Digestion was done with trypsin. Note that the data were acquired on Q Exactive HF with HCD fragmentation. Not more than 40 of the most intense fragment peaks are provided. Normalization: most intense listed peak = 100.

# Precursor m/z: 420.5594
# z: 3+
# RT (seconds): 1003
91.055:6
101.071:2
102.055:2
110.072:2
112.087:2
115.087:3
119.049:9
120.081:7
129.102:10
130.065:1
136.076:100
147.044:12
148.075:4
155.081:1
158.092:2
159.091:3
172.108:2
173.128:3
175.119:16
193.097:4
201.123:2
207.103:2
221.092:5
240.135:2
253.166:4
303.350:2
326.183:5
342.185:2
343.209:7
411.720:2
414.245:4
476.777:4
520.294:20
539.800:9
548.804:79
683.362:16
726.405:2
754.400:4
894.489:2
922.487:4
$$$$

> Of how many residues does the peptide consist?
Residues: 11.

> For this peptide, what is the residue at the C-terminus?
The residue is arginine (R).

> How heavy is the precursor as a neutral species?
Subtract 1.00728 from the m/z and multiply the result by 3: 1258.656 Da.

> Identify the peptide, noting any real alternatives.
1. YGSLRPGWPAR: 0.99

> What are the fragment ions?
Imm-R-NH3 112.087
Imm-Y 136.076
internal-PG 155.081
y1-NH3 158.092
Imm-W 159.091
y3(2+) 172.108
internal-SL-CO 173.128
y1 175.119
a2 193.097
internal-SL 201.123
b2 221.092
y3-NH3 326.183
y6(2+) 342.185
y3 343.209
y7-NH3(2+) 411.720
internal-GSLR 414.245
y8(2+) 476.777
y9(2+) 520.294
y10-H2O(2+) 539.800
y10(2+) 548.804
y6 683.362

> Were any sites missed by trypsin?
No missed sites.

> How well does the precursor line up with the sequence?
Using the theoretical m/z of 420.5596, one obtains an error of -0.6 ppm.